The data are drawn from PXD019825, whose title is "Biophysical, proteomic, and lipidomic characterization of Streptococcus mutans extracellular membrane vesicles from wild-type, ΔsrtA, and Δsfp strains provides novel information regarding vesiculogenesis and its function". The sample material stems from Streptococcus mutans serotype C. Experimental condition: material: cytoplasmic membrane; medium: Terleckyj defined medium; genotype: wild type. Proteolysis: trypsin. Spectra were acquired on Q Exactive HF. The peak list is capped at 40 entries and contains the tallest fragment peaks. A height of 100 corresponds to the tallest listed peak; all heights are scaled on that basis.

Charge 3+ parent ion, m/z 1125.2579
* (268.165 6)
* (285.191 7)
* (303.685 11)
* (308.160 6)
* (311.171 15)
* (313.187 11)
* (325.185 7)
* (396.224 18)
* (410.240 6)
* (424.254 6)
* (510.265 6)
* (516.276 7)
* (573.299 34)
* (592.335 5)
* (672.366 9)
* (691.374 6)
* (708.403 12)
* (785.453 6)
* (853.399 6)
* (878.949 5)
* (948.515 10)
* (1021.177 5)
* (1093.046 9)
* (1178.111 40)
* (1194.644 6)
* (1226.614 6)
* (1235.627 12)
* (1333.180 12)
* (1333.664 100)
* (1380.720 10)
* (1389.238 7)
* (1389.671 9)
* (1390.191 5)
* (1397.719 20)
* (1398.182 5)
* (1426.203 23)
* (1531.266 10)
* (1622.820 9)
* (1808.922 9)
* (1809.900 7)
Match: VVNPLGQPVDGLGEIETTATRPVEAAAPGVMQ(deam)R (low, 40%)
Measured neutral mass: 3372.752 Da
Annotation: 268.165 internal PLG; 285.191 a(3); 311.171 internal VNP; 313.187 b(3); 325.185 internal NPL; 396.224 internal PLGQ; 410.240 b(4); 424.254 internal VNPL; 691.374 b(7)-NH3; 708.403 b(7); 878.949 y(17)^2; 1093.046 y(21)^2; 1178.111 y(23)^2; 1226.614 y(12); 1235.627 y(24)^2; 1333.664 y(26)^2; 1397.719 y(27)^2; 1426.203 y(28)^2; 1531.266 y(30)^2